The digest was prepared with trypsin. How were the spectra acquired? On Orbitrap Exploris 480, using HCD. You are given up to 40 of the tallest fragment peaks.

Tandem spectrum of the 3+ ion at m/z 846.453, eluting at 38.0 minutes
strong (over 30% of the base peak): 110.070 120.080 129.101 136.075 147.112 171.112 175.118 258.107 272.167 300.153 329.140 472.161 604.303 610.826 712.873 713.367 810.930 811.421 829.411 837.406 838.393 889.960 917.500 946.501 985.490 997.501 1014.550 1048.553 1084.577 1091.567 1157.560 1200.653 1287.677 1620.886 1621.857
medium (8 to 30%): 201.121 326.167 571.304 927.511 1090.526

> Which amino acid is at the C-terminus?
That is arginine (R).

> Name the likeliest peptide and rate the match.
IGEAAGFISAPVHSSVSGTVVAVEPR
Posterior probability: 99%

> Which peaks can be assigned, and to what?
Imm-H = 110.070 | Imm-F = 120.080 | b2+ = 171.112 | y1+ = 175.118 | IS internal = 201.121 | GEA internal = 258.107 | y2+ = 272.167 | b3+ = 300.153 | VEP internal = 326.167 | GEAA internal = 329.140 | y5+ = 571.304 | y14++ = 712.873 | y16++ = 810.930 | y18++ = 889.960 | y9+ = 927.511 | y19++ = 946.501 | y10+ = 1014.550 | y21++ = 1048.553 | y12+ = 1200.653 | y13+ = 1287.677 | y16+ = 1620.886

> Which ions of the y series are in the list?
y1, y2, y5, y9, y10, y12, y13, y14, y16, y18, y19 and y21.